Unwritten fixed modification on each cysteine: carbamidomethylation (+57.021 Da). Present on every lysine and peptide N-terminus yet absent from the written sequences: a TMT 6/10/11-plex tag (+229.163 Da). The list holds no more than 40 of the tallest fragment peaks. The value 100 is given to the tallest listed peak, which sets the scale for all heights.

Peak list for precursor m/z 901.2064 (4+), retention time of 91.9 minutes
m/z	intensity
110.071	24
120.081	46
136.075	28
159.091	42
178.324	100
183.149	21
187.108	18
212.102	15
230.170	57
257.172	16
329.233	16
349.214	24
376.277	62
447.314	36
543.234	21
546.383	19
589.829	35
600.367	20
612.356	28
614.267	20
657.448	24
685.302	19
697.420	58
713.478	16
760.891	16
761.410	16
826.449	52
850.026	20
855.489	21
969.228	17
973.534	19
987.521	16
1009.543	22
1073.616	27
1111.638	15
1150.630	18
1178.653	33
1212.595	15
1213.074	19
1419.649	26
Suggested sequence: LGPDVDFSEDDPLEATVHWAPPTWPSHK, 90%
Formula: C160[13C]8H243N37[15N]2O49; Monoisotopic mass: 3600.7931 Da; Intensity explained: 47%; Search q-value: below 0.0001; Taxon: Homo sapiens; Observed mass: 3600.796 Da; Residues whose order the peaks leave open: L1-D4, V5-D6, F7-D11, P12-A20, P21-W24
Annotation:
* 110.071 = Imm-H
* 120.081 = Imm-F
* 159.091 = Imm-W
* 230.170 = intact tag
* 257.172 = y2^2
* 349.214 = y4^2
* 376.277 = y1
* 589.829 = y8^2
* 600.367 = y3
* 612.356 = b4
* 697.420 = y4
* 826.449 = b6
* 1178.653 = y8
* 1419.649 = b11

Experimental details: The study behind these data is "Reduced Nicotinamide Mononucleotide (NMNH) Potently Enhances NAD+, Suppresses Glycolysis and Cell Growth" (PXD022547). In terms of species, the sample is from Homo sapiens. Conditions of this sample: material: cultured cells. Digest: trypsin. The fragmentation method was HCD, and the measurements were made on Orbitrap Fusion Lumos.